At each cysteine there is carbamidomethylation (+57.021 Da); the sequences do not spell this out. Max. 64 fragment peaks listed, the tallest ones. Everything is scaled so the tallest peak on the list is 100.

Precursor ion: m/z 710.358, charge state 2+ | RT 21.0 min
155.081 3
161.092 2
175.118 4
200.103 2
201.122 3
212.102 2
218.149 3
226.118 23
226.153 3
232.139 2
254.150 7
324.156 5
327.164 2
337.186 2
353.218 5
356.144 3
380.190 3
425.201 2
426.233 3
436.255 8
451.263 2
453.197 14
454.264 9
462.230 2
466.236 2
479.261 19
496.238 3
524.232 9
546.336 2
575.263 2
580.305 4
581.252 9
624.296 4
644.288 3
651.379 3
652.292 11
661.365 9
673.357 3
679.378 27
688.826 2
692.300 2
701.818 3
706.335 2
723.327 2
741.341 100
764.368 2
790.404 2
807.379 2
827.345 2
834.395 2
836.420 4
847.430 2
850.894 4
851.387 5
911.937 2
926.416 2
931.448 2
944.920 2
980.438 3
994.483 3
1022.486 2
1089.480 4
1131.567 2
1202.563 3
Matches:
1. VTPQPGVPPEEAGAA [almost certain, 99%]
Chemical formula: C62H98N16O22
Share of listed intensity explained: 69%
Cleavages seen: 7 of 14
Precursor neutral mass: 1418.701 Da
Order not shown by the fragments: V1-T2, P3-Q4, P5-G6, P9-E11, A12-G13
Fragment matches: 741.341 y8 | 679.378 b7 | 226.118 internal-PQ | 479.261 internal-PQPGV | 453.197 internal-PPEE | 524.232 internal-PPEEA | 661.365 b7-18 | 581.252 internal-PPEEAG | 254.150 internal-PGV | 324.156 internal-PPE | 580.305 b6 | 994.483 y11 | 426.233 b4 | 155.081 internal-PG | 644.288 y7 | 380.190 internal-PQPG | 651.379 a7 | 356.144 internal-PEE | 201.122 b2 | 1202.563 y13-17 | 723.327 y8-18 | 200.103 y3-18 | 161.092 y2 | 327.164 internal-TPQ | 1131.567 b11

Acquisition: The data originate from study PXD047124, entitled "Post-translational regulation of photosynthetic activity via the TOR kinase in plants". This one is from Nicotiana benthamiana. Experimental condition: material: leaf; treatment: vehicle (DMSO). The digesting enzyme was trypsin. Tandem mass spectra were obtained on Q Exactive by means of HCD fragmentation.